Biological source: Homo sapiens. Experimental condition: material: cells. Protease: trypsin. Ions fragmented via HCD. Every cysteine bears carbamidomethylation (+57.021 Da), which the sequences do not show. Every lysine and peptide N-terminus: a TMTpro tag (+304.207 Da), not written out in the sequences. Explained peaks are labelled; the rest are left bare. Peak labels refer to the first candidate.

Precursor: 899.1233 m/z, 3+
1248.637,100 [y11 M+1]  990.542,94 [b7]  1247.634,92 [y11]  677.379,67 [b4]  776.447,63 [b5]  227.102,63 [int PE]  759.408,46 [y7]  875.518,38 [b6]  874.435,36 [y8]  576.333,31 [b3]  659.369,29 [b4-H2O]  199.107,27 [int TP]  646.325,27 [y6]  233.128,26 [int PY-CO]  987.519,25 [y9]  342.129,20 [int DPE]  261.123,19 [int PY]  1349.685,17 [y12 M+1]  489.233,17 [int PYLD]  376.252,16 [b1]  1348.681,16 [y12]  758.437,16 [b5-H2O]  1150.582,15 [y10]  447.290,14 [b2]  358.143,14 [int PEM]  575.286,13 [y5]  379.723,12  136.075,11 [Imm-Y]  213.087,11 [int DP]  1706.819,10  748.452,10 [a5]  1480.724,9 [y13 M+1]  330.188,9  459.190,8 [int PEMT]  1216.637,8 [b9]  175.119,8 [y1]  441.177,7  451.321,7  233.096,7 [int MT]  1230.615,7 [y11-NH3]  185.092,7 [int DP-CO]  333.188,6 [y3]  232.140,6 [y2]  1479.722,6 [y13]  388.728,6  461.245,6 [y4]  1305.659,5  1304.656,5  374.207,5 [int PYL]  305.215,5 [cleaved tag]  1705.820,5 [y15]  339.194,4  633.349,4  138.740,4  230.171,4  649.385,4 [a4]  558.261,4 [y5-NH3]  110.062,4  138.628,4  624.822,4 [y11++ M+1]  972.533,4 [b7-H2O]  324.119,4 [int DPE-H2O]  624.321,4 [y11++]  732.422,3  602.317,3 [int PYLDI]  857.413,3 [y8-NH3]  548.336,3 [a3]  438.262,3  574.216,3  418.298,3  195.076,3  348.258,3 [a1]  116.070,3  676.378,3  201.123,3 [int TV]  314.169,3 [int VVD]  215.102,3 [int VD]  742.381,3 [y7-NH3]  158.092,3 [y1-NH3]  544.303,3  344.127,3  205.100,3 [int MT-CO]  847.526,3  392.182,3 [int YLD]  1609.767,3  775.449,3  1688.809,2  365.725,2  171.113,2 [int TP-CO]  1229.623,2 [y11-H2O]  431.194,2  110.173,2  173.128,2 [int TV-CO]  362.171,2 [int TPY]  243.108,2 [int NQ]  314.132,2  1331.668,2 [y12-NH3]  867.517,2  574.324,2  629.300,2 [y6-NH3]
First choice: AAETVVDPEMTPYLDIANQTGR
Assignment confidence: near certain, 99%
Formula: C110[13C]7H188N28[15N]2O40S; Error: -0.5 ppm; Explained intensity: 89%; Bond coverage: 20 of 21; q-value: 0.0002; Taxon: Homo sapiens